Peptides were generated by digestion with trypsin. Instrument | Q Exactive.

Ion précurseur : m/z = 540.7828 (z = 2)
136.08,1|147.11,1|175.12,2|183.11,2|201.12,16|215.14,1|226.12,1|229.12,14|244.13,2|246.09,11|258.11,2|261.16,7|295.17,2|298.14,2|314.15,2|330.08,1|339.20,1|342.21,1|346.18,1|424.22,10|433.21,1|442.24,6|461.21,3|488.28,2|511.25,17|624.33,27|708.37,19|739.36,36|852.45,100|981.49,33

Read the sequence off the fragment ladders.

Taking the precursor at m/z 540.7828 with its charge of 2+, we get a neutral mass of 1079.551 Da.

The y series goes from the C-terminus, and its starting value is water plus a proton (19.018):
y1 147.11: +128.09 = K
y2 261.16: +114.05 = N
y3 424.22: +163.06 = Y
y4 511.25: +87.03 = S
y5 624.33: +113.08 = L/I
y6 739.36: +115.03 = D
y7 852.45: +113.09 = L/I
y8 981.49: +129.04 = E
Last y -> MH+ (whole peptide): 99.07 = V

The b ladder begins at 1.007 (a proton) and is read from the N-terminus:
b2 229.12: +228.11 = tentatively D + L/I, or E + V, or M + P, order unknown
b3 342.21: +113.09 = L/I

For the matched peptide, VELDLSYNK, the calculated mass is 1079.550 Da. Note that the steps do not separate L from I.

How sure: 99%
Peaks accounted for: 136.08 (imm Y) | 147.11 (y1) | 201.12 (a2) | 229.12 (b2) | 244.13 (y2-NH3) | 261.16 (y2) | 342.21 (b3) | 424.22 (y3) | 511.25 (y4) | 624.33 (y5) | 739.36 (y6) | 852.45 (y7) | 981.49 (y8)